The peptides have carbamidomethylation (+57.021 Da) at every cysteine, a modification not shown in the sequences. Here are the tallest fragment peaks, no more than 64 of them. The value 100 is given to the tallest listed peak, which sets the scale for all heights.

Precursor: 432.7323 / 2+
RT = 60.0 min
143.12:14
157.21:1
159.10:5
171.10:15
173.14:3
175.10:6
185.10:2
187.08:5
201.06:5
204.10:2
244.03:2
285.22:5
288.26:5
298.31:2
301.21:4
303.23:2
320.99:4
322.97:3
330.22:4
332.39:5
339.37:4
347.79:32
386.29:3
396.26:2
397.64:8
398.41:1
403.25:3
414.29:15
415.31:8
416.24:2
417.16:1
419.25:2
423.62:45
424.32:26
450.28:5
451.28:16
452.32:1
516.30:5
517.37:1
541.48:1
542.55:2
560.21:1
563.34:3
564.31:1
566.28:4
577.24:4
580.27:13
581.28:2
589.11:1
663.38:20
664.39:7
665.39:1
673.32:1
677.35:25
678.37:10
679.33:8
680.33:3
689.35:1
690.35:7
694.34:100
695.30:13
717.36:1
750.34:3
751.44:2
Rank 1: GINEYLR (0.98)
Modifications: none
Error: -0.1 ppm
Bonds covered: 5 of 6
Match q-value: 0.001
Fragment assignments:
143.12:14 a2
157.21:1 ?
159.10:5 ?
171.10:15 b2
173.14:3 ?
175.10:6 y1
185.10:2 ?
187.08:5 ?
201.06:5 ?
204.10:2 ?
244.03:2 ?
285.22:5 b3
288.26:5 y2
298.31:2 ?
301.21:4 ?
303.23:2 ?
320.99:4 ?
322.97:3 ?
330.22:4 ?
332.39:5 ?
339.37:4 ?
347.79:32 y5++
386.29:3 ?
396.26:2 ?
397.64:8 ?
398.41:1 ?
403.25:3 ?
414.29:15 b4
415.31:8 ?
416.24:2 ?
417.16:1 ?
419.25:2 ?
423.62:45 precursor-H2O++
424.32:26 ?
450.28:5 ?
451.28:16 y3
452.32:1 y3 13C
516.30:5 ?
517.37:1 ?
541.48:1 ?
542.55:2 ?
560.21:1 ?
563.34:3 y4-NH3
564.31:1 y4-NH3 13C
566.28:4 ?
577.24:4 b5
580.27:13 y4
581.28:2 y4 13C
589.11:1 ?
663.38:20 ?
664.39:7 ?
665.39:1 ?
673.32:1 ?
677.35:25 y5-NH3
678.37:10 y5-NH3 13C
679.33:8 ?
680.33:3 ?
689.35:1 ?
690.35:7 b6
694.34:100 y5
695.30:13 y5 13C
717.36:1 ?
750.34:3 ?
751.44:2 ?

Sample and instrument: Sampled organism(s): Magallana gigas. The sample: material: gill mitochondria; extract: phosphoprotein-enriched mitochondrial proteins. Digest: trypsin. The method of fragmentation was CID. MS2 resolution: low (0.5 m/z tolerance).